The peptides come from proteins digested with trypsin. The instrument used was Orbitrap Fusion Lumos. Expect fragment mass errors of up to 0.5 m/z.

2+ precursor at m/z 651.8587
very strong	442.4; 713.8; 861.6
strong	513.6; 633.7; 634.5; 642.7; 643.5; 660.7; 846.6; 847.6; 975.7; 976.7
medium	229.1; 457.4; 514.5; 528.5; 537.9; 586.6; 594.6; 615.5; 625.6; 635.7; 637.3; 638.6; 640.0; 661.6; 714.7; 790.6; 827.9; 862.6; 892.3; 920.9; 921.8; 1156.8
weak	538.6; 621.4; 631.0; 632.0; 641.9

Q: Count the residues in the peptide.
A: 11 residues long.

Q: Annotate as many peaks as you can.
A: 442.4 is y4, 457.4 is b4, 513.6 is y5, 514.5 is y5+i, 594.6 is y10(2+), 615.5 is a5, 642.7 is prec-18(2+), 660.7 is y6, 661.6 is y6+i, 790.6 is b6, 846.6 is y7, 847.6 is y7+i, 861.6 is b7, 862.6 is b7+i, 975.7 is y8, 976.7 is y8+i, 1156.8 is b10

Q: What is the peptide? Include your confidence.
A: DLVEWFAPVVK, probability 0.99

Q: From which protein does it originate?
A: Phosphatase PP2A regulatory subunit A/Splicing factor 3B subunit 1-like HEAT repeat domain-containing protein (SELMODRAFT_166330, D8QX59), residues 122 to 132; the same sequence is also encoded elsewhere (other genes: 1).

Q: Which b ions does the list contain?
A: b4, b6, b7 and b10.

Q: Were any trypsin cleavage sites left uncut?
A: Zero.